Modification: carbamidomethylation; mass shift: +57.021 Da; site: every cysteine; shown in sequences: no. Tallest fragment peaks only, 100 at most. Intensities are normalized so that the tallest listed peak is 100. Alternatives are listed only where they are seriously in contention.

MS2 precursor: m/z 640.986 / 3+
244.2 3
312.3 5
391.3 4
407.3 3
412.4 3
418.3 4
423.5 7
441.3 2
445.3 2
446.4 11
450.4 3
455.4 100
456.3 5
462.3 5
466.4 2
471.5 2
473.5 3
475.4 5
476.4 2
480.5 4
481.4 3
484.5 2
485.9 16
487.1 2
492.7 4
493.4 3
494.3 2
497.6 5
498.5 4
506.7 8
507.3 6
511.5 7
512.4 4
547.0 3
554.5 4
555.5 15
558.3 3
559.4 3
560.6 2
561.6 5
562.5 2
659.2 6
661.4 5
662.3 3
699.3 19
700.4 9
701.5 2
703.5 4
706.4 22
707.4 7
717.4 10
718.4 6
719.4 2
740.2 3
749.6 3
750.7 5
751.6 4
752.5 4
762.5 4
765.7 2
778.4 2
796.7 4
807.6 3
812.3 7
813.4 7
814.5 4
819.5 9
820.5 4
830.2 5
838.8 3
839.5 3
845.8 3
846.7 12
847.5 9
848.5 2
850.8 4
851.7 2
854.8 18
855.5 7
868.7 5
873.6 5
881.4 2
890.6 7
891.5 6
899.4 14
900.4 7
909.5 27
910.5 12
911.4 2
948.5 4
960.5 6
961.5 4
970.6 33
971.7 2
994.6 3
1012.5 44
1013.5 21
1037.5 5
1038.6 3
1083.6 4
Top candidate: DLTLTHSMIPLGSCTM[Oxidation]K
Match probability: 0.45
Other candidates: DITLTHSMIPLGSCTM[Oxidation]K [0.45]
I/L variants: identical fragment masses.
Measured neutral mass: 1919.936 Da
Matched peaks under the best match: 446.4 = y8-H2O++, 455.4 = y8++, 555.5 = b10++, 699.3 = y6, 700.4 = y6 isotope, 846.7 = y15++, 899.4 = b8, 900.4 = b8 isotope, 909.5 = y8, 910.5 = y8 isotope, 1012.5 = b9, 1013.5 = b9 isotope

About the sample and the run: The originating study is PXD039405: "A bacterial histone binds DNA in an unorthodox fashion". Proteins were cut into peptides with trypsin. Note that fragmentation was by CID. MS2 resolution: low (0.5 m/z tolerance).